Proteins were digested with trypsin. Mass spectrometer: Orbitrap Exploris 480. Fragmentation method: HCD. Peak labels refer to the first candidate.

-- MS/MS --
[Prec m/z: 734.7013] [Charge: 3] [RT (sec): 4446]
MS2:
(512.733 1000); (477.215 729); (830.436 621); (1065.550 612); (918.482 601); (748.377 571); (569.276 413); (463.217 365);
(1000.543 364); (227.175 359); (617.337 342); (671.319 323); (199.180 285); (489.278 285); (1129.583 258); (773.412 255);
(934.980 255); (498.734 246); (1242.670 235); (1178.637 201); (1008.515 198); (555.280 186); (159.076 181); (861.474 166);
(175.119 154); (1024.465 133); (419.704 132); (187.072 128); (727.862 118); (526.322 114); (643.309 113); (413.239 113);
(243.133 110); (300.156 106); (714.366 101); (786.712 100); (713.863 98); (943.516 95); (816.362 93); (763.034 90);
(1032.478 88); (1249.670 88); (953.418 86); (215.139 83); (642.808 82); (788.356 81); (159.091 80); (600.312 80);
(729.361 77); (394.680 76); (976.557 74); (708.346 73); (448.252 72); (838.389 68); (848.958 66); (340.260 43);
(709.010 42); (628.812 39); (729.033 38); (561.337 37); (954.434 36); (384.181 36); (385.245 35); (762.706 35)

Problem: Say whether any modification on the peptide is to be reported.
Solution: No, nothing to report.

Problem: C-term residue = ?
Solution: That is arginine (R).

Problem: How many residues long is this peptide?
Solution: Peptide length = 21 residues.

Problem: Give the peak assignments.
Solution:
175.12: y1 +R
489.28: y5
617.34: y6 +Q
748.38: y7 +M
918.48: y9 +GI
1065.55: y10 +F
1178.64: y11 +L
1249.67: y12 +A
848.96: y16²⁺
934.98: y18²⁺ +GD
1008.52: y19²⁺ +F
187.07: b2 +DA
816.36: b8
953.42: b9 +H
477.22: b9²⁺
1024.47: b10 +A
512.73: b10²⁺
569.28: b11²⁺ +L
642.81: b12²⁺ +F
671.32: b13²⁺ +G
727.86: b14²⁺ +I
600.31: y6-NH3
713.86: y14-NH3²⁺
159.08: a2
643.31: b12²⁺ 13C
714.37: y14-NH3²⁺ 13C

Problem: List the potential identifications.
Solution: DAFGDRPGHALFGIMQGGVTR
Reliability: 0.99
Probable second peptide in the scan: IILEGIGPDISSVR (2+, m/z 734.92): b2 227.18, b3 340.26, y4 448.25, b5 526.32, y5 561.34, y7 773.41, y8 830.44, y9 943.52, y10 1000.54, y11 1129.58, y12 1242.67